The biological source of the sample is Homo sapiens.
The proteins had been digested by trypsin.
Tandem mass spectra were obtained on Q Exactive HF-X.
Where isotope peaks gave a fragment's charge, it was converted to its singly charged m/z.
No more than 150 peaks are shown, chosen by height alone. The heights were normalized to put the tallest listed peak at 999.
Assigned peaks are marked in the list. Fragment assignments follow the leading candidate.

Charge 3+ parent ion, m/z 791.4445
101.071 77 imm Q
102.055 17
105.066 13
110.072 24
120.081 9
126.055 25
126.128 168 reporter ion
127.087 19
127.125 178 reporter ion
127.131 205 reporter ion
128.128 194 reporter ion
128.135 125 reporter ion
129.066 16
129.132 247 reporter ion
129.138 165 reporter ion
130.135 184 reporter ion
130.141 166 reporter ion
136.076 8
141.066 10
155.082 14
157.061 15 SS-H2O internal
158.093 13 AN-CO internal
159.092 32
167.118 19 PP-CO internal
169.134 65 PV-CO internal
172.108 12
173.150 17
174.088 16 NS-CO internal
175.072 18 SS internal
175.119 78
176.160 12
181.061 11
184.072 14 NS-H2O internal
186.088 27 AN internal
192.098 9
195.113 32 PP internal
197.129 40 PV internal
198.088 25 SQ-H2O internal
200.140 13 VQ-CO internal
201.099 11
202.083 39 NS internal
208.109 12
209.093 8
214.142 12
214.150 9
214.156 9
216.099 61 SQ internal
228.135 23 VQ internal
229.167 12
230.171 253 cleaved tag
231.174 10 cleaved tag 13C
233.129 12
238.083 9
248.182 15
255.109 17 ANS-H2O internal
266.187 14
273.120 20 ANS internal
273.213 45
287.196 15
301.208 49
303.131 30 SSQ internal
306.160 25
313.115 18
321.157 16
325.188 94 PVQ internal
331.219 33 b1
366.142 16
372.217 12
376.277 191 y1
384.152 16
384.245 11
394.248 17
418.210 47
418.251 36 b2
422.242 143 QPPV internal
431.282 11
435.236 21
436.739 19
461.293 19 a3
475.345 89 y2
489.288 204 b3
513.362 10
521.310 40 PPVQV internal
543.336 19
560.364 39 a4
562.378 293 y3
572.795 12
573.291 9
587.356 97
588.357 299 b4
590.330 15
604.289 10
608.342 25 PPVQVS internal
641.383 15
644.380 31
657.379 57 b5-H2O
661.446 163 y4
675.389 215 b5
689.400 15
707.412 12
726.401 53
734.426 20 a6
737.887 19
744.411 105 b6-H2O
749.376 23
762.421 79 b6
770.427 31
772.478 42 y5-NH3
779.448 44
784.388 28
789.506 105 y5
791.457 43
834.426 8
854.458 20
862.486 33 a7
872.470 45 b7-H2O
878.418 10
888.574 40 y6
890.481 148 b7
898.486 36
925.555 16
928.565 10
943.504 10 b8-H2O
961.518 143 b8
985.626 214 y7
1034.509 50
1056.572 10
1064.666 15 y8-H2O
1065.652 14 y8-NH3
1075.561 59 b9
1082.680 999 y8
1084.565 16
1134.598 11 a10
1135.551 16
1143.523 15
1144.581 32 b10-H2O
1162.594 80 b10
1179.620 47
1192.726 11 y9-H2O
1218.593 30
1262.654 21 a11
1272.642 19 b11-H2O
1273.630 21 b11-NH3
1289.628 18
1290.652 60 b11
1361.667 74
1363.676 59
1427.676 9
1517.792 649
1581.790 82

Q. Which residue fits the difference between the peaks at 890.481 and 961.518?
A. The interval measures 71.037 and matches alanine (A), residue mass 71.037.

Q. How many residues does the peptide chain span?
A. Residue count: 19.

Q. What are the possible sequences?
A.
1. [TMT6plex]-TSAVSSQANSQPPVQVSVK[TMT6plex]	firm, 99%

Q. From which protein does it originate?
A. Cyclin-dependent kinase 12 (CDK12, Q9NYV4), residues 592 to 610.